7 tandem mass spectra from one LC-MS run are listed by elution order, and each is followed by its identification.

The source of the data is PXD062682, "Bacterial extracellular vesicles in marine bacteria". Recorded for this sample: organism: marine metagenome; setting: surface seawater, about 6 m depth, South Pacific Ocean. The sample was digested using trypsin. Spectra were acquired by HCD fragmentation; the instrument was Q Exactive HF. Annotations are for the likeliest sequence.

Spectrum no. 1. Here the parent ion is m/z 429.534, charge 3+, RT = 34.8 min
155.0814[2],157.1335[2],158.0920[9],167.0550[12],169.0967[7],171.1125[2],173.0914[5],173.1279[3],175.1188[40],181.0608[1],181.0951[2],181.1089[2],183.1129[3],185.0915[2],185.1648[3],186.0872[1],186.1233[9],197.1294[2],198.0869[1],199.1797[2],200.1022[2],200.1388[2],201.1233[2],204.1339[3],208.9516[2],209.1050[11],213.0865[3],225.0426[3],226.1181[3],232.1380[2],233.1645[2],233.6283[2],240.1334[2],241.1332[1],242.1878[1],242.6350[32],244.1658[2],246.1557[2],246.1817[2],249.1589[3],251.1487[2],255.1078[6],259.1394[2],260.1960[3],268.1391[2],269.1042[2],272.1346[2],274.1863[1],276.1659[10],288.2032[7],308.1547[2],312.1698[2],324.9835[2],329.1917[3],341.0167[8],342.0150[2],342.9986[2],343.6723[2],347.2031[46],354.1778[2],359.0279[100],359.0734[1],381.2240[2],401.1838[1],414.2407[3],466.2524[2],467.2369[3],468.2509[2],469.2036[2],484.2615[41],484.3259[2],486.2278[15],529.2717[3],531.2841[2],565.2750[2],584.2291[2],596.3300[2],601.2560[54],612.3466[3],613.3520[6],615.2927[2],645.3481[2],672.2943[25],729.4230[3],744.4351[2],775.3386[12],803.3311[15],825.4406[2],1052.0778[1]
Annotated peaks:
| m/z | ion |
|---|---|
| 175.12 | y1 +R |
| 276.17 | y2 +T |
| 347.20 | y3 +A |
| 484.26 | y4 +H |
| 242.64 | y4^2 |
| 308.15 | y5^2 +M |
| 343.67 | y6^2 +A |
| 401.18 | y7^2 +D |
| 272.13 | b2 +DR |
| 486.23 | b4 +VD |
| 601.26 | b5 +D |
| 672.29 | b6 +A |
| 803.33 | b7 +M |
| 158.09 | y1-NH3 |
| 259.14 | y2-NH3 |
| 329.19 | y3-H2O |
| 466.25 | y4-H2O |
| 467.24 | y4-NH3 |
| 233.63 | y4-H2O^2 |
| 255.11 | b2-NH3 |
| 354.18 | b3-NH3 |
| 469.20 | b4-NH3 |
| 584.23 | b5-NH3 |
| 775.34 | a7 |
| 155.08 | AT-H2O internal |
| 173.09 | AT internal |
| 181.11 | HA-CO internal |
| 209.11 | HA internal |
| 269.10 | MH internal |
Interpretation: DRVDDAMHATR (99%)
Elemental formula: C50H83N19O19S; Backbone bonds with an ion: 8 of 10; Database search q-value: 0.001; Precursor neutral mass: 1285.580 Da; Order not fixed by the main ion series: D1-R2, V3-D4

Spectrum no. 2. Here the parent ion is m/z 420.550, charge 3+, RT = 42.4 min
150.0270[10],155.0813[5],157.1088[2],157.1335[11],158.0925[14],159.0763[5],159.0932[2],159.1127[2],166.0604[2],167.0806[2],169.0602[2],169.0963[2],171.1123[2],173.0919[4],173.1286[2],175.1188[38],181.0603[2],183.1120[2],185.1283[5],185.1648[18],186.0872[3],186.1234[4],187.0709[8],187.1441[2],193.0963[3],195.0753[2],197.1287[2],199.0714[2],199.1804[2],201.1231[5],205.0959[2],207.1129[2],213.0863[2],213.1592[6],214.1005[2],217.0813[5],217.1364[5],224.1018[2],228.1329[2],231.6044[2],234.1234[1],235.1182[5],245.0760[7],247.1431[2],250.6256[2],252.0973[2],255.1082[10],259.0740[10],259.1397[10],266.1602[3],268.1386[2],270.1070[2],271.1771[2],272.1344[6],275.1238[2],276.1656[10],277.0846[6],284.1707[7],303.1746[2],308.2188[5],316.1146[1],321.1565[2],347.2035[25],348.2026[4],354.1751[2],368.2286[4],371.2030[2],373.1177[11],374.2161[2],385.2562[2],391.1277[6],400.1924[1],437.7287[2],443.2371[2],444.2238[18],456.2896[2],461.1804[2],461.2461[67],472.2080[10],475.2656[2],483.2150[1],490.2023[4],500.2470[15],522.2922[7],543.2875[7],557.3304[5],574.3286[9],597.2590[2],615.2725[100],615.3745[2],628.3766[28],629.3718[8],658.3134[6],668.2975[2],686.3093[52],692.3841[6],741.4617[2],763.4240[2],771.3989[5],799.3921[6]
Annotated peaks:
| m/z | ion |
|---|---|
| 175.12 | y1 +R |
| 276.17 | y2 +T |
| 347.20 | y3 +A |
| 461.25 | y4 +N |
| 574.33 | y5 +L |
| 272.13 | b2 +DR |
| 371.20 | b3 +V |
| 500.25 | b4 +E |
| 250.63 | b4^2 |
| 615.27 | b5 +D |
| 686.31 | b6 +A |
| 799.39 | b7 +L |
| 157.11 | y1-H2O |
| 158.09 | y1-NH3 |
| 259.14 | y2-NH3 |
| 443.24 | y4-H2O |
| 444.22 | y4-NH3 |
| 255.11 | b2-NH3 |
| 354.18 | b3-NH3 |
| 483.22 | b4-NH3 |
| 597.26 | b5-H2O |
| 668.30 | b6-H2O |
| 658.31 | a6 |
| 771.40 | a7 |
| 155.08 | AT-H2O internal |
| 157.13 | AL-CO internal |
| 159.08 | DA-CO internal |
| 173.09 | AT internal |
| 185.13 | AL internal |
| 186.09 | NA internal |
| 187.07 | DA internal |
| 217.08 | ED-CO internal |
| 228.13 | LN internal |
| 245.08 | ED internal |
| 316.11 | EDA internal |
Interpretation: DRVEDALNATR (99%)
Elemental formula: C50H86N18O20; Backbone bonds with an ion: 9 of 10; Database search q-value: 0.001; Precursor neutral mass: 1258.628 Da; Order not fixed by the main ion series: D1-R2

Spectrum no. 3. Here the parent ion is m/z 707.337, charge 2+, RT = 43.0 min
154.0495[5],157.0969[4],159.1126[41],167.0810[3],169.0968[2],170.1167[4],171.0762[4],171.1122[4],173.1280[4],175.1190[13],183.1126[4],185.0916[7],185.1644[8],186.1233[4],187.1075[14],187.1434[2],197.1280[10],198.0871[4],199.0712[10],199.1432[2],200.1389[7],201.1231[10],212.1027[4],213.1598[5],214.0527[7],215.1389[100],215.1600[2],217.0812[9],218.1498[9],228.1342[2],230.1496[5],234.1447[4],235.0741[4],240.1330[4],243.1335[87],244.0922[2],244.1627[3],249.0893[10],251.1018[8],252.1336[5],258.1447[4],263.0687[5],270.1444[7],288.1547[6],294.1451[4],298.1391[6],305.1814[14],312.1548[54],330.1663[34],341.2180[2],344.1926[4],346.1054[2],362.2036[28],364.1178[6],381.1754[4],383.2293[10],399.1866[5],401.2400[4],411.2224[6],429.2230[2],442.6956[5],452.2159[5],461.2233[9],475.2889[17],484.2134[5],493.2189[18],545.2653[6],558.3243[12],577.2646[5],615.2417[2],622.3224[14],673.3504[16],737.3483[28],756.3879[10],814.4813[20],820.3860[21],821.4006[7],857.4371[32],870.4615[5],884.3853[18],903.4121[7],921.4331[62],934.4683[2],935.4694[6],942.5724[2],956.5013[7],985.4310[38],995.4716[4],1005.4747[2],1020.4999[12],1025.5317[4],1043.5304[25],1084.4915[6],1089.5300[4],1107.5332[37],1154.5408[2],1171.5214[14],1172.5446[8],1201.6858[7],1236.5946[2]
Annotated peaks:
| m/z | ion |
|---|---|
| 218.15 | y2 +AK |
| 305.18 | y3 +S |
| 362.20 | y4 +G |
| 475.29 | y5 +L |
| 622.32 | y6 +M(ox) |
| 737.35 | y7 +D |
| 884.39 | y8 +M(ox) |
| 442.70 | y8^2 |
| 985.43 | y9 +T |
| 493.22 | y9^2 |
| 1084.49 | y10 +V |
| 1171.52 | y11 +S |
| 243.13 | b2 +LE |
| 330.17 | b3 +S |
| 200.14 | y2-H2O |
| 201.12 | y2-NH3 |
| 288.15 | y3-NH3 |
| 344.19 | y4-H2O |
| 558.32 | y6-CH4SO |
| 673.35 | y7-CH4SO |
| 820.39 | y8-CH4SO |
| 921.43 | y9-CH4SO |
| 461.22 | y9-CH4SO^2 |
| 484.21 | y9-H2O^2 |
| 1020.50 | y10-CH4SO |
| 1107.53 | y11-CH4SO |
| 577.26 | y11-H2O^2 |
| 312.15 | b3-H2O |
| 411.22 | b4-H2O |
| 215.14 | a2 |
| 159.11 | SV-CO internal |
| 169.10 | SV-H2O internal |
| 171.11 | LG internal |
| 187.11 | SV internal |
| 199.07 | ES-H2O internal |
| 217.08 | ES internal |
| 235.07 | M(ox)D-CO internal |
| 240.13 | LGS-H2O internal |
| 249.09 | TM(ox) internal |
| 258.14 | LGS internal |
| 263.07 | M(ox)D internal |
| 346.11 | TM(ox)D-H2O internal |
| 364.12 | TM(ox)D internal |
Interpretation: LESVTM(ox)DM(ox)LGSAK (99%)
Elemental formula: C57H100N14O23S2; Backbone bonds with an ion: 10 of 12; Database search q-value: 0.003; Precursor neutral mass: 1412.659 Da; Order not fixed by the main ion series: L1-E2, A12-K13

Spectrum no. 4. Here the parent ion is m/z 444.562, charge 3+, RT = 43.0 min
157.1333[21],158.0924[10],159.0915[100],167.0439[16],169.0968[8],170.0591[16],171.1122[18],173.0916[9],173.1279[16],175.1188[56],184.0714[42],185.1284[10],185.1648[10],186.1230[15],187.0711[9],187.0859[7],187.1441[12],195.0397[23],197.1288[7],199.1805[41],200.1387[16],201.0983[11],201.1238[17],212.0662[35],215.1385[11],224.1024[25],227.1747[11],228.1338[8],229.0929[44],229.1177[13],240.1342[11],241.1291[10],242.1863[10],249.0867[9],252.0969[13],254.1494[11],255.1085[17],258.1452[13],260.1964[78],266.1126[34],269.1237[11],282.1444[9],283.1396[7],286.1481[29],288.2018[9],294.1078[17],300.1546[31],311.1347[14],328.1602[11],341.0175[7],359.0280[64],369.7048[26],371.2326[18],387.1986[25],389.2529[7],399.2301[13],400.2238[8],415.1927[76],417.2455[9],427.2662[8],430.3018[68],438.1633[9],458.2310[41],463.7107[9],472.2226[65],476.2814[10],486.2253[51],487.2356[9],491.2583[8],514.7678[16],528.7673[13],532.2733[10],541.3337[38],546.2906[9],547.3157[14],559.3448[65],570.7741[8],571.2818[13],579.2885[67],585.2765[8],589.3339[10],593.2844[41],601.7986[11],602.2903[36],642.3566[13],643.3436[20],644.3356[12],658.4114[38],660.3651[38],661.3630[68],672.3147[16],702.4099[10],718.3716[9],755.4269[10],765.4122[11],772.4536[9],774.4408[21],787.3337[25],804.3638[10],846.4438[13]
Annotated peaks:
| m/z | ion |
|---|---|
| 660.37 | y5 |
| 846.44 | y6 +W |
| 286.15 | b2 +RE |
| 415.19 | b3 +E |
| 486.23 | b4 +A |
| 672.31 | b5 +W |
| 787.33 | b6 +D |
| 472.22 | b7^2 +R |
| 528.77 | b8^2 +L |
| 593.28 | b9^2 +E |
| 258.15 | y2-H2O |
| 371.23 | y3-H2O |
| 642.36 | y5-H2O |
| 643.34 | y5-NH3 |
| 514.77 | y8-H2O^2 |
| 579.29 | y9-H2O^2 |
| 269.12 | b2-NH3 |
| 463.71 | b7-NH3^2 |
| 387.20 | a3 |
| 458.23 | a4 |
| 159.09 | Imm-W |
Interpretation: REEAWDRLEK (99%)
Elemental formula: C57H90N18O19; Backbone bonds with an ion: 8 of 9; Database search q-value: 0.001; Precursor neutral mass: 1330.664 Da; Order not fixed by the main ion series: R1-E2

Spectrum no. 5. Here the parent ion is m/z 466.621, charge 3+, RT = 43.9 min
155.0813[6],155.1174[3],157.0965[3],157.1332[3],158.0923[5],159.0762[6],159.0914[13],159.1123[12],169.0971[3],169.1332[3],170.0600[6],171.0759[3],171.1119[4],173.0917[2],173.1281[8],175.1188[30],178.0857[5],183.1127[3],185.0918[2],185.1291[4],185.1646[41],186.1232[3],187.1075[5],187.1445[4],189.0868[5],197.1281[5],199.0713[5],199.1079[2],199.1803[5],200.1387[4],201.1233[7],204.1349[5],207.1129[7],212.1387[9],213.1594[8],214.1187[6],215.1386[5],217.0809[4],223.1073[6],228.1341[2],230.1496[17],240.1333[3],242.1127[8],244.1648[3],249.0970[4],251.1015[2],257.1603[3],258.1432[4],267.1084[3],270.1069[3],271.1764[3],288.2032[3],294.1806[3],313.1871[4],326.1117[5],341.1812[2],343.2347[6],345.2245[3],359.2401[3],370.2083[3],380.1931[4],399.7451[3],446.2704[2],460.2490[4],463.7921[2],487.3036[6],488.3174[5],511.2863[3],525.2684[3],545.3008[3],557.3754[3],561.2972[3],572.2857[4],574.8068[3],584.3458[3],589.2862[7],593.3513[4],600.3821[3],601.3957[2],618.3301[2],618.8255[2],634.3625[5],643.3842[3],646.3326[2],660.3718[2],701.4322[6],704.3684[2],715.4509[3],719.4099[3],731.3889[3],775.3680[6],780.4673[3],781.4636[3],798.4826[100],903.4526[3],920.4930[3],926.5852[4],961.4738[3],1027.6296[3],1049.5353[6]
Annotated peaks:
| m/z | ion |
|---|---|
| 175.12 | y1 +R |
| 288.20 | y2 +I |
| 359.24 | y3 +A |
| 487.30 | y4 +Q |
| 701.43 | y6 +TI |
| 926.59 | y8 +KP |
| 463.79 | y8^2 |
| 1027.63 | y9 +T |
| 593.35 | y11^2 +GT |
| 213.16 | b2 +LV |
| 600.38 | b6 |
| 798.48 | b8 +PT |
| 399.75 | b8^2 |
| 158.09 | y1-NH3 |
| 271.18 | y2-NH3 |
| 781.46 | y7-NH3 |
| 584.35 | y11-H2O^2 |
| 634.36 | y12-NH3^2 |
| 780.47 | b8-H2O |
| 185.16 | a2 |
| 157.10 | VG internal |
| 157.13 | AI-CO internal |
| 159.08 | GT internal |
| 171.11 | PT-CO internal |
| 185.13 | AI internal |
| 187.14 | TI-CO internal |
| 197.13 | TI-H2O internal |
| 199.11 | PT internal |
| 212.14 | TK-H2O internal |
| 215.14 | TI internal |
| 230.15 | TK internal |
| 240.13 | VGT-H2O internal |
| 258.14 | VGT internal |
| 313.19 | IQA internal |
| 511.29 | PTIQA internal |
Interpretation: LVGTTKPTIQAIR (99%)
Elemental formula: C62H112N18O18; Backbone bonds with an ion: 10 of 12; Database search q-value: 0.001; Precursor neutral mass: 1396.841 Da; Order not fixed by the main ion series: L1-V2, G3-T4

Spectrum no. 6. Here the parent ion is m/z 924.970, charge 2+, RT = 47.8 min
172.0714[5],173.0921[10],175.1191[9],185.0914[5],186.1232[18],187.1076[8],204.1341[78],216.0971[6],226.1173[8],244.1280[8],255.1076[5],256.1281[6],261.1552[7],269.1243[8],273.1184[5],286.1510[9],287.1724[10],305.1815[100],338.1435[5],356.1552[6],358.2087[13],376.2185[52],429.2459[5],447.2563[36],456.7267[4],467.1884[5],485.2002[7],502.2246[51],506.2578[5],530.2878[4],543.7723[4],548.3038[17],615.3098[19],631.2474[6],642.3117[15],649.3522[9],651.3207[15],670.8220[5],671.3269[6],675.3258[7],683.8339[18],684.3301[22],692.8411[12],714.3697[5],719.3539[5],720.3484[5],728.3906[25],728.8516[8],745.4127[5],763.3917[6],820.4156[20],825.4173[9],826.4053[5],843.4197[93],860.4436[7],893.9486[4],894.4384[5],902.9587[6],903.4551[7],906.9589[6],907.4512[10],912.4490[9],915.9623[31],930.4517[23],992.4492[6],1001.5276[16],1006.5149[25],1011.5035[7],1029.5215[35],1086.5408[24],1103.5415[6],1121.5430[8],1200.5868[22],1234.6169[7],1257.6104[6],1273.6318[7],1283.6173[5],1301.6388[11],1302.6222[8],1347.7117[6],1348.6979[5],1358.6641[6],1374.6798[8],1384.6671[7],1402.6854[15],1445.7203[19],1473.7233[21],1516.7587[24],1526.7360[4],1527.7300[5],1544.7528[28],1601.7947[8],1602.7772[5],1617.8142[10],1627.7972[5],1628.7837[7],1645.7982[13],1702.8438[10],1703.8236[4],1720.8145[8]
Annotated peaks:
| m/z | ion |
|---|---|
| 204.13 | y2 +GK |
| 305.18 | y3 +T |
| 376.22 | y4 +A |
| 447.26 | y5 +A |
| 548.30 | y6 +T |
| 649.35 | y7 +T |
| 763.39 | y8 +N |
| 820.42 | y9 +G |
| 1006.51 | y11 +SV |
| 1121.54 | y12 +D |
| 1234.62 | y13 +L |
| 1347.71 | y14 +I |
| 860.44 | y17^2 +RTD |
| 286.15 | b2 +ER |
| 502.22 | b4 +TD |
| 615.31 | b5 +I |
| 728.39 | b6 +L |
| 843.42 | b7 +D |
| 930.45 | b8 +S |
| 1029.52 | b9 +V |
| 1086.54 | b10 +G |
| 543.77 | b10^2 |
| 1200.59 | b11 +N |
| 1301.64 | b12 +T |
| 651.32 | b12^2 |
| 1402.69 | b13 +T |
| 1473.72 | b14 +A |
| 1544.75 | b15 +A |
| 1645.80 | b16 +T |
| 186.12 | y2-H2O |
| 187.11 | y2-NH3 |
| 287.17 | y3-H2O |
| 358.21 | y4-H2O |
| 429.25 | y5-H2O |
| 530.29 | y6-H2O |
| 1103.54 | y12-H2O |
| 1445.72 | y15-NH3 |
| 269.12 | b2-NH3 |
| 485.20 | b4-NH3 |
| 825.42 | b7-H2O |
| 912.45 | b8-H2O |
| 1011.50 | b9-H2O |
| 506.26 | b9-H2O^2 |
| 1283.62 | b12-H2O |
| 642.31 | b12-H2O^2 |
| 1384.67 | b13-H2O |
| 692.84 | b13-H2O^2 |
| 728.85 | b14-NH3^2 |
| 1526.74 | b15-H2O |
| 1527.73 | b15-NH3 |
| 1627.80 | b16-H2O |
| 1628.78 | b16-NH3 |
| 1001.53 | a9 |
| 1273.63 | a12 |
| 1374.68 | a13 |
| 1516.76 | a15 |
| 1617.81 | a16 |
| 915.96 | prec-H2O^2 |
| 172.07 | GN internal |
| 173.09 | TA internal |
| 216.10 | NT internal |
| 226.12 | SVG-H2O internal |
| 244.13 | SVG internal |
| 255.11 | GNT-H2O internal |
| 273.12 | GNT internal |
Interpretation: ERTDILDSVGNTTAATGK (99%)
Elemental formula: C75H129N23O31; Backbone bonds with an ion: 15 of 17; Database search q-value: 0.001; Precursor neutral mass: 1847.925 Da; Order not fixed by the main ion series: T3-D4, G17-K18

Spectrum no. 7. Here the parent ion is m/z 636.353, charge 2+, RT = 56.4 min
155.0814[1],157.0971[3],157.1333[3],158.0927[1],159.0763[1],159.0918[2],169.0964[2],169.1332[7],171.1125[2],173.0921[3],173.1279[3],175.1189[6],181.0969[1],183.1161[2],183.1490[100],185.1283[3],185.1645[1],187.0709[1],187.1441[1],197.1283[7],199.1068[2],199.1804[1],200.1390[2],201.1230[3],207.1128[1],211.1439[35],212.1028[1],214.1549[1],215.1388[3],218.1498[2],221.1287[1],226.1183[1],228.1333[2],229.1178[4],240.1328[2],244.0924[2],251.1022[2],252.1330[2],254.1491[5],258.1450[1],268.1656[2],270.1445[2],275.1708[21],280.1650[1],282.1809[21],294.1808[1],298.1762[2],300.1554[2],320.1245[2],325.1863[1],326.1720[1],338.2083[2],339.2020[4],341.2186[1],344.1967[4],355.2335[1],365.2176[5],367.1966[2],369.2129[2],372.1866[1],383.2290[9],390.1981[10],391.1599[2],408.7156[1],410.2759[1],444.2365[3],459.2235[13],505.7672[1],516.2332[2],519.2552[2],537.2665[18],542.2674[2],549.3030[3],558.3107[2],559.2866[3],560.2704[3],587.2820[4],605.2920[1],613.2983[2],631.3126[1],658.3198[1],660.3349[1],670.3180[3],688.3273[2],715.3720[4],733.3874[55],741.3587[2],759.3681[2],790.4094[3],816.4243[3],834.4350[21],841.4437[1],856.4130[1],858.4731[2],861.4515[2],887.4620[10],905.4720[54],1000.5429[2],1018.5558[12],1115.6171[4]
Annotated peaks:
| m/z | ion |
|---|---|
| 218.15 | y2 +AK |
| 275.17 | y3 +G |
| 390.20 | y4 +D |
| 537.27 | y5 +F |
| 733.39 | y7 +PV |
| 367.20 | y7^2 |
| 834.44 | y8 +T |
| 905.47 | y9 +A |
| 1018.56 | y10 +I |
| 1115.62 | y11 +P |
| 558.31 | y11^2 |
| 157.10 | b2 +GV |
| 254.15 | b3 +P |
| 200.14 | y2-H2O |
| 201.12 | y2-NH3 |
| 258.15 | y3-NH3 |
| 372.19 | y4-H2O |
| 519.26 | y5-H2O |
| 715.37 | y7-H2O |
| 816.42 | y8-H2O |
| 408.72 | y8-H2O^2 |
| 887.46 | y9-H2O |
| 444.24 | y9-H2O^2 |
| 1000.54 | y10-H2O |
| 549.30 | y11-H2O^2 |
| 155.08 | AT-H2O internal |
| 157.13 | IA-CO internal |
| 169.13 | VP-CO internal |
| 171.11 | TP-CO internal |
| 173.09 | AT internal |
| 181.10 | TP-H2O internal |
| 183.15 | PI-CO internal |
| 185.13 | IA internal |
| 197.13 | VP internal |
| 199.11 | TP internal |
| 211.14 | PI internal |
| 244.09 | DGA internal |
| 252.13 | ATP-H2O internal |
| 270.14 | ATP internal |
| 280.17 | TPV-H2O internal |
| 282.18 | PIA internal |
| 298.18 | TPV internal |
| 320.12 | FDG internal |
| 344.20 | PVF internal |
| 369.21 | ATPV internal |
| 383.23 | PIAT internal |
| 391.16 | FDGA internal |
| 459.22 | PVFD internal |
| 587.28 | PVFDGA internal |
Interpretation: GVPIATPVFDGAK (99%)
Elemental formula: C59H94N14O17; Backbone bonds with an ion: 9 of 12; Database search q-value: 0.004; Precursor neutral mass: 1270.691 Da; Order not fixed by the main ion series: G1-V2, P7-V8, A12-K13